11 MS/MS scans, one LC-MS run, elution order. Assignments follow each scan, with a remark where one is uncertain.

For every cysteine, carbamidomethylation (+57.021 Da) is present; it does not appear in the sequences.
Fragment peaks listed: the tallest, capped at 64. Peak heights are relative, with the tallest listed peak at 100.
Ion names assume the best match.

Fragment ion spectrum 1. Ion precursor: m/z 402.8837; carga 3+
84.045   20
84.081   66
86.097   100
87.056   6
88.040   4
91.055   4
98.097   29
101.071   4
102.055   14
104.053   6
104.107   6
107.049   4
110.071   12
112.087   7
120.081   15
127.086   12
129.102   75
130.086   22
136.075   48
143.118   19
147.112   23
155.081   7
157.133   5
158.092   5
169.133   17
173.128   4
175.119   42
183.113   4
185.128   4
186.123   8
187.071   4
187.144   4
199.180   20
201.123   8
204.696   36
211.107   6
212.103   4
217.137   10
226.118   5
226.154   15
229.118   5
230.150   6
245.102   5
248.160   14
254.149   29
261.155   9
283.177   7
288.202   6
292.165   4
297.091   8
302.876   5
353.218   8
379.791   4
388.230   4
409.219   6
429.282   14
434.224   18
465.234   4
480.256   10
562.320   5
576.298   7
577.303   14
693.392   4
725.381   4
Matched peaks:
| m/z | ion |
|---|---|
| 147.112 | y1 |
| 248.160 | y2 |
| 434.224 | y4 |
| 562.320 | y5 |
| 725.381 | y6 |
| 254.149 | b2 |
| 353.218 | b3 |
| 129.102 | y1-H2O |
| 130.086 | y1-NH3 |
| 230.150 | y2-H2O |
| 465.234 | b4-NH3 |
| 98.097 | a1 |
| 226.154 | a2 |
| 84.045 | immonium E-H2O |
| 84.081 | immonium K-NH3 |
| 101.071 | immonium Q |
| 102.055 | immonium E |
| 136.075 | immonium Y |
Best candidate: (+26)-VQVEYKGETK
How sure: fairly high
Species: Mus musculus

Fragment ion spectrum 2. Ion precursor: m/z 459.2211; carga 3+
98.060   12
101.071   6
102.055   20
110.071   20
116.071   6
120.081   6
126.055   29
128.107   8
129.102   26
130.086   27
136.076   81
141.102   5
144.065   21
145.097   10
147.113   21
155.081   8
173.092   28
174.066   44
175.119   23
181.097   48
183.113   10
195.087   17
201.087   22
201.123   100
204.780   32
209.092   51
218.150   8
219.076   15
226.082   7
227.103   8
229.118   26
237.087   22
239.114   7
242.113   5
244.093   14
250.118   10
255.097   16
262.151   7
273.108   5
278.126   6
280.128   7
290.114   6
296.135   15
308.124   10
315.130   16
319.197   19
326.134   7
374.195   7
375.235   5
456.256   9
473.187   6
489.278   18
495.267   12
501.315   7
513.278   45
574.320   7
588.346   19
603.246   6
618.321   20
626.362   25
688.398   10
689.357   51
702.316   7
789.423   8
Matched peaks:
| m/z | ion |
|---|---|
| 147.113 | y1 |
| 218.150 | y2 |
| 319.197 | y3 |
| 456.256 | y4 |
| 513.278 | y5 |
| 626.362 | y6 |
| 789.423 | y7 |
| 273.108 | b2 |
| 473.187 | b4 |
| 129.102 | y1-H2O |
| 130.086 | y1-NH3 |
| 201.123 | y2-NH3 |
| 495.267 | y5-H2O |
| 255.097 | b2-H2O |
| 326.134 | b3-H2O |
| 144.065 | a1 |
| 278.126 | internal GHT-H2O |
| 296.135 | internal GHT |
| 315.130 | internal AEN |
| 102.055 | immonium E |
| 110.071 | immonium H |
| 136.076 | immonium Y |
Best candidate: (ac)-ETAENYLGHTAK
How sure: fairly high
Species: Mus musculus

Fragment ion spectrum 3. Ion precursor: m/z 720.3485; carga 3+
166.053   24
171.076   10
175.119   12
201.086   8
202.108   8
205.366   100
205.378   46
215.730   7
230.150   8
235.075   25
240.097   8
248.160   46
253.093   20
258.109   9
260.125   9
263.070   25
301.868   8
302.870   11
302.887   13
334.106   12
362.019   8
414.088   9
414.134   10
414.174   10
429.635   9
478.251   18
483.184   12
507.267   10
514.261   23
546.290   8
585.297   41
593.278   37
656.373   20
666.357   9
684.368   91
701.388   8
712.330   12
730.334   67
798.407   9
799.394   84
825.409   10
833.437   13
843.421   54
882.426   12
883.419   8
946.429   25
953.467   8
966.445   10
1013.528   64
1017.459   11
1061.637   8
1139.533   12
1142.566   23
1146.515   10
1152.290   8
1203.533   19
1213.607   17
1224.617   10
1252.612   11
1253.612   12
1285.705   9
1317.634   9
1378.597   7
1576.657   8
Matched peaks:
| m/z | ion |
|---|---|
| 248.160 | y2 |
| 478.251 | y4 |
| 593.278 | y5 |
| 730.334 | y6 |
| 843.421 | y7 |
| 1013.528 | y9 |
| 507.267 | y9 2+ |
| 1142.566 | y10 |
| 1213.607 | y11 |
| 514.261 | b4 |
| 585.297 | b5 |
| 684.368 | b6 |
| 799.394 | b7 |
| 946.429 | b8 |
| 1017.459 | b9 |
| 1146.515 | b10 |
| 1203.533 | b11 |
| 230.150 | y2-H2O |
| 712.330 | y6-H2O |
| 825.409 | y7-H2O |
| 666.357 | b6-H2O |
| 882.426 | b8-CH4SO |
| 953.467 | b9-CH4SO |
| 1139.533 | b11-CH4SO |
| 1252.612 | b12-CH4SO |
| 656.373 | a6 |
| 201.086 | internal EA |
| 235.075 | internal N(deam)M(ox)-CO |
| 240.097 | internal AEG-H2O |
| 253.093 | internal HD |
| 258.109 | internal AEG |
| 263.070 | internal N(deam)M(ox) |
| 334.106 | internal N(deam)M(ox)A |
| 483.184 | internal HDTE |
| 1253.612 | b12-CH4SO 13C |
Best candidate: ERVEAVN(deam)M(ox)AEGIIHDTETK
How sure: high
Species: Mus musculus

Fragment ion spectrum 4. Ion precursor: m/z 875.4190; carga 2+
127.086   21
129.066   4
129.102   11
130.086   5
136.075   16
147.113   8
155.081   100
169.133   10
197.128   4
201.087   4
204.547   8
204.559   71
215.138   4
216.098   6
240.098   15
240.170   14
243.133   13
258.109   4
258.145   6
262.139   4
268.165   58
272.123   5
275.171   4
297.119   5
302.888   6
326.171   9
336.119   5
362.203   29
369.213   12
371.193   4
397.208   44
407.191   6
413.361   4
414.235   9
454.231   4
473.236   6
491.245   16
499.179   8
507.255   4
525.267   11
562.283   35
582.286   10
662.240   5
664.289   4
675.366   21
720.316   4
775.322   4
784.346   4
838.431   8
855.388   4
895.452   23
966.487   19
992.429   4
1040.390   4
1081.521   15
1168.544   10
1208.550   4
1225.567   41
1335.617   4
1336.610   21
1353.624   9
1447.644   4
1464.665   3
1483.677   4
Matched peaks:
| m/z | ion |
|---|---|
| 147.113 | y1 |
| 275.171 | y2 |
| 362.203 | y3 |
| 491.245 | y4 |
| 562.283 | y5 |
| 675.366 | y6 |
| 838.431 | y7 |
| 895.452 | y8 |
| 966.487 | y9 |
| 1081.521 | y10 |
| 1168.544 | y11 |
| 1225.567 | y12 |
| 1353.624 | y13 |
| 155.081 | b2 |
| 268.165 | b3 |
| 397.208 | b4 |
| 525.267 | b5 |
| 582.286 | b6 |
| 784.346 | b8 |
| 855.388 | b9 |
| 129.102 | y1-H2O |
| 130.086 | y1-NH3 |
| 258.145 | y2-NH3 |
| 473.236 | y4-H2O |
| 1208.550 | y12-NH3 |
| 1335.617 | y13-H2O |
| 1336.610 | y13-NH3 |
| 1464.665 | y14-H2O |
| 507.255 | b5-H2O |
| 127.086 | a2 |
| 240.170 | a3 |
| 369.213 | a4 |
| 129.066 | internal AG |
| 201.087 | internal AE |
| 215.138 | internal LE-CO |
| 216.098 | internal SQ |
| 240.098 | internal EQ-H2O |
| 243.133 | internal LE |
| 258.109 | internal EQ |
| 371.193 | internal LEQ |
| 136.075 | immonium Y |
Best candidate: (+26)-AGLEQGSDAGYLAESQK
How sure: fairly high
Species: Mus musculus

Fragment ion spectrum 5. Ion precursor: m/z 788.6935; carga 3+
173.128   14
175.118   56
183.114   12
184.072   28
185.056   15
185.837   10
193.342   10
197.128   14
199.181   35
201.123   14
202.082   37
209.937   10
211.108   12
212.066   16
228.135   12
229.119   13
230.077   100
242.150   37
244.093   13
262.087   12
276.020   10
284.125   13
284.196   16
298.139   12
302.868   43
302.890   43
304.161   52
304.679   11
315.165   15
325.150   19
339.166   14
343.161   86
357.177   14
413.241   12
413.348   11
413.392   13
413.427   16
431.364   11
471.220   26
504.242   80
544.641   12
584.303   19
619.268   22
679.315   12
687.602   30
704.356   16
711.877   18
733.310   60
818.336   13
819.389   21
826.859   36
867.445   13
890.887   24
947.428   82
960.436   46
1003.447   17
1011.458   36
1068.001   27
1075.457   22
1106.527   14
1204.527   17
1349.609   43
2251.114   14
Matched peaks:
| m/z | ion |
|---|---|
| 175.118 | y1 |
| 304.161 | y2 |
| 504.242 | y4 |
| 619.268 | y5 |
| 733.310 | y6 |
| 960.436 | y8 |
| 1075.457 | y9 |
| 826.859 | y14 2+ |
| 890.887 | y15 2+ |
| 947.428 | y16 2+ |
| 1011.458 | y17 2+ |
| 1068.001 | y18 2+ |
| 230.077 | b2 |
| 343.161 | b3 |
| 471.220 | b4 |
| 584.303 | b5 |
| 212.066 | b2-H2O |
| 325.150 | b3-H2O |
| 202.082 | a2 |
| 315.165 | a3 |
| 201.123 | internal DL-CO |
| 228.135 | internal QV |
| 229.119 | internal DL |
| 242.150 | internal LQ |
| 244.093 | internal QD |
| 357.177 | internal DLQ |
Best candidate: NDLQLQVQAEQDNLNDAEER with a sodium ion in place of a proton (+21.982 Da); the site is not settled
How sure: fairly high
Species: Mus musculus

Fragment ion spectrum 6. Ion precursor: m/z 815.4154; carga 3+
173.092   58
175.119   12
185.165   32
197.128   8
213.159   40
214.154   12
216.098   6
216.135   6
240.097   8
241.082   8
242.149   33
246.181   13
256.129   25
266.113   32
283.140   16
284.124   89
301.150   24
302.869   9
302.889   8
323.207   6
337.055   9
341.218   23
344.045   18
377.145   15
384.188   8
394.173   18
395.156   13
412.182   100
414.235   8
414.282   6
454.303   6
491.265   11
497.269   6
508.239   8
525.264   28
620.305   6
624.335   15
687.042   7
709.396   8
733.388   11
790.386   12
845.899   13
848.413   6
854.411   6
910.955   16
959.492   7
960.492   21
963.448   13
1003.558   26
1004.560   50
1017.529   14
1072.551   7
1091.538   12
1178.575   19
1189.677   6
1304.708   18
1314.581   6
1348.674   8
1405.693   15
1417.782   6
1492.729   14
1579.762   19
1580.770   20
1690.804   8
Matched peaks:
| m/z | ion |
|---|---|
| 246.181 | y2 |
| 491.265 | y4 |
| 620.305 | y5 |
| 733.388 | y6 |
| 848.413 | y7 |
| 963.448 | y8 |
| 1091.538 | y9 |
| 1178.575 | y10 |
| 1348.674 | y12 |
| 1405.693 | y13 |
| 1492.729 | y14 |
| 1579.762 | y15 |
| 790.386 | y15 2+ |
| 854.411 | y16 2+ |
| 910.955 | y17 2+ |
| 960.492 | y18 2+ |
| 284.124 | b2 |
| 412.182 | b3 |
| 525.264 | b4 |
| 624.335 | b5 |
| 1690.804 | y16-NH3 |
| 845.899 | y16-NH3 2+ |
| 1072.551 | y20-NH3 2+ |
| 266.113 | b2-H2O |
| 394.173 | b3-H2O |
| 395.156 | b3-NH3 |
| 508.239 | b4-NH3 |
| 256.129 | a2 |
| 384.188 | a3 |
| 497.269 | a4 |
| 185.165 | internal IV-CO |
| 213.159 | internal IV |
| 214.154 | internal QI-CO |
| 216.098 | internal QS |
| 216.135 | internal SK |
| 242.149 | internal QI |
| 341.218 | internal QIV |
| 454.303 | internal QIVI |
| 1580.770 | y15 13C |
Best candidate: (+26)-EQQIVIQSSGGLSKDDIENMVK
How sure: fairly high
Species: Mus musculus

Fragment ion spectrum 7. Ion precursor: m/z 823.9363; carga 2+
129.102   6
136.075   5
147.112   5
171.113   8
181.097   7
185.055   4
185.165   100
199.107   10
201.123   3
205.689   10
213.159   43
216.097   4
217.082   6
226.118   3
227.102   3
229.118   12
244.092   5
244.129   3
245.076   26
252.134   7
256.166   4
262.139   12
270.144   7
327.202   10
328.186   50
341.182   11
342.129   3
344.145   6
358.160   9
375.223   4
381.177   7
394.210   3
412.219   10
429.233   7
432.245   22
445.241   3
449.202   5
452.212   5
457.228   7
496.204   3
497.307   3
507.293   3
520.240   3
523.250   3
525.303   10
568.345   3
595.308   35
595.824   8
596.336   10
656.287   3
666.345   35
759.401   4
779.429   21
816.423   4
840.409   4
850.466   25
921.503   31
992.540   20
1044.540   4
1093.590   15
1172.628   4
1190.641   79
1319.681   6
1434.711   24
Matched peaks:
| m/z | ion |
|---|---|
| 147.112 | y1 |
| 262.139 | y2 |
| 375.223 | y3 |
| 432.245 | y4 |
| 595.308 | y5 |
| 666.345 | y6 |
| 779.429 | y7 |
| 850.466 | y8 |
| 921.503 | y9 |
| 992.540 | y10 |
| 1093.590 | y11 |
| 1190.641 | y12 |
| 595.824 | y12 2+ |
| 1319.681 | y13 |
| 1434.711 | y14 |
| 213.159 | b2 |
| 328.186 | b3 |
| 457.228 | b4 |
| 129.102 | y1-H2O |
| 244.129 | y2-H2O |
| 1172.628 | y12-H2O |
| 185.165 | a2 |
| 429.233 | a4 |
| 171.113 | internal GL |
| 181.097 | internal PT-H2O |
| 199.107 | internal PT |
| 201.123 | internal IN(deam)-CO |
| 217.082 | internal N(deam)E-CO |
| 227.102 | internal EP |
| 229.118 | internal IN(deam) |
| 245.076 | internal N(deam)E |
| 252.134 | internal PTA-H2O |
| 256.166 | internal AAL |
| 270.144 | internal PTA |
| 327.202 | internal AAAL |
| 341.182 | internal PTAA |
| 342.129 | internal N(deam)EP |
| 358.160 | internal IN(deam)E |
| 412.219 | internal PTAAA |
| 449.202 | internal YGLD |
| 525.303 | internal PTAAAL |
| 136.075 | immonium Y |
Best candidate: VIN(deam)EPTAAALAYGLDK
How sure: high
Species: Mus musculus

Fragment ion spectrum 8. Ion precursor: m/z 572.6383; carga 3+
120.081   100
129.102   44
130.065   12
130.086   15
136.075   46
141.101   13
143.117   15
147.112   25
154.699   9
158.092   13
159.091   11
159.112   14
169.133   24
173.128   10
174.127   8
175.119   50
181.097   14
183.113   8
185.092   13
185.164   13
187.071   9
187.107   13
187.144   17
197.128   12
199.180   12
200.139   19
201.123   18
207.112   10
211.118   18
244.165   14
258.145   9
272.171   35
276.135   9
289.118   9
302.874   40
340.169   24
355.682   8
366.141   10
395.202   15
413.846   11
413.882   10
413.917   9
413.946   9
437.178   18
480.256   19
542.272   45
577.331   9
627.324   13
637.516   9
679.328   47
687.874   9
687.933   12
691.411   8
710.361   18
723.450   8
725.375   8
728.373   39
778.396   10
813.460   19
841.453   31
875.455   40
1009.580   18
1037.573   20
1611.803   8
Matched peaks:
| m/z | ion |
|---|---|
| 175.119 | y1 |
| 395.202 | y3 |
| 542.272 | y4 |
| 679.328 | y5 |
| 340.169 | y5 2+ |
| 778.396 | y6 |
| 875.455 | y7 |
| 480.256 | b4 |
| 627.324 | b5 |
| 728.373 | b6 |
| 841.453 | b7 |
| 1037.573 | b9 |
| 158.092 | y1-NH3 |
| 710.361 | b6-H2O |
| 355.682 | b6-H2O 2+ |
| 813.460 | a7 |
| 1009.580 | a9 |
| 169.133 | internal PV-CO |
| 197.128 | internal PV |
| 120.081 | immonium F |
| 136.075 | immonium Y |
Best candidate: (+26)-ARPEFTLPVHFYGR
How sure: low

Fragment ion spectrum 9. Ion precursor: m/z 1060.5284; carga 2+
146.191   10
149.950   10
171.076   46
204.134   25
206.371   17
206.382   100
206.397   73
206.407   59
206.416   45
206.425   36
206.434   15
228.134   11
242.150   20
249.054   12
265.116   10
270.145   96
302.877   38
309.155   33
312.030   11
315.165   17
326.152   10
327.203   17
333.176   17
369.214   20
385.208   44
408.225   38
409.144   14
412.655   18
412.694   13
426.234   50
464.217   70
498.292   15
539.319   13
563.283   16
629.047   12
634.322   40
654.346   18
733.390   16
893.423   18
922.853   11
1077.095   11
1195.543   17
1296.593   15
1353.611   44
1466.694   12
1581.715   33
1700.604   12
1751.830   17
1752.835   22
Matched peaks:
| m/z | ion |
|---|---|
| 204.134 | y2 |
| 333.176 | y3 |
| 464.217 | y4 |
| 563.283 | y5 |
| 634.322 | y6 |
| 733.390 | y7 |
| 893.423 | y8 |
| 1195.543 | y11 |
| 1296.593 | y12 |
| 1353.611 | y13 |
| 1466.694 | y14 |
| 1581.715 | y15 |
| 1751.830 | y17 |
| 171.076 | b2 |
| 270.145 | b3 |
| 369.214 | b4 |
| 426.234 | b5 |
| 539.319 | b6 |
| 654.346 | b7 |
| 315.165 | y3-H2O |
| 408.225 | b5-H2O |
| 242.150 | a3 |
| 327.203 | internal AVVG |
| 385.208 | internal VGID |
| 1752.835 | y17 13C |
Best candidate: (ac)-GAVVGIDLGTTNSCVAVMEGK
How sure: medium

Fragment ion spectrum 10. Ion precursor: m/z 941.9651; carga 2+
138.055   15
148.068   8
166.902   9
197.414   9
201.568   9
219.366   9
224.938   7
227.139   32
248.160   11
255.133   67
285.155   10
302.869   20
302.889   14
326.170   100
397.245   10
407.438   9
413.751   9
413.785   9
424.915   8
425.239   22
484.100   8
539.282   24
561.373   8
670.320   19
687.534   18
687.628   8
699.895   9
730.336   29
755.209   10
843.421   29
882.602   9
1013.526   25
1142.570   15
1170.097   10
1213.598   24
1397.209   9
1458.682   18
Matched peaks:
| m/z | ion |
|---|---|
| 248.160 | y2 |
| 730.336 | y6 |
| 843.421 | y7 |
| 1013.526 | y9 |
| 1142.570 | y10 |
| 1213.598 | y11 |
| 1458.682 | y13 |
| 255.133 | b2 |
| 326.170 | b3 |
| 425.239 | b4 |
| 539.282 | b5 |
| 670.320 | b6 |
| 227.139 | a2 |
| 397.245 | a4 |
| 285.155 | internal AVN |
Best candidate: (+26)-VEAVNMAEGIIHDTETK
How sure: fairly high
Species: Mus musculus

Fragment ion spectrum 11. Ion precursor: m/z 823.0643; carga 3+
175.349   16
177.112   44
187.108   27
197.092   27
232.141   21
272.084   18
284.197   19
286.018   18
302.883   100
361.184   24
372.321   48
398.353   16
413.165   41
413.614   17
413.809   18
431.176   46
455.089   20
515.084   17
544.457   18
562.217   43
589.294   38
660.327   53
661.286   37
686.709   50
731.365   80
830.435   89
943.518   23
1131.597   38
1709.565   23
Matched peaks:
| m/z | ion |
|---|---|
| 232.141 | y2 |
| 361.184 | y3 |
| 589.294 | y5 |
| 660.327 | y6 |
| 731.365 | y7 |
| 830.435 | y8 |
| 943.518 | y9 |
| 1131.597 | y11 |
| 431.176 | b4 |
| 562.217 | b5 |
| 661.286 | b6 |
| 197.092 | b2-H2O |
| 413.165 | b4-H2O |
| 187.108 | a2 |
| 284.197 | internal VLA |
Best candidate: (ac)-TASEMVLADDNFSTIVAAVEEGR
How sure: fairly high

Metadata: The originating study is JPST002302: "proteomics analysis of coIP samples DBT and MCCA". Source organism: Mus musculus. Co-immunoprecipitation proteomics from mouse hearts to examine interaction partners of BCKDH complex component DBT and of MCCA in wild type versus mitolnc-deficient mice. Specific antibody pull-downs are compared with IgG control pull-downs, with three biological replicates per group, each analysed as several runs. Sample conditions: genotype: wild type; treatment: IgG control pull-down. The digesting enzyme was trypsin. Fragmentation by HCD; spectra measured on Q Exactive.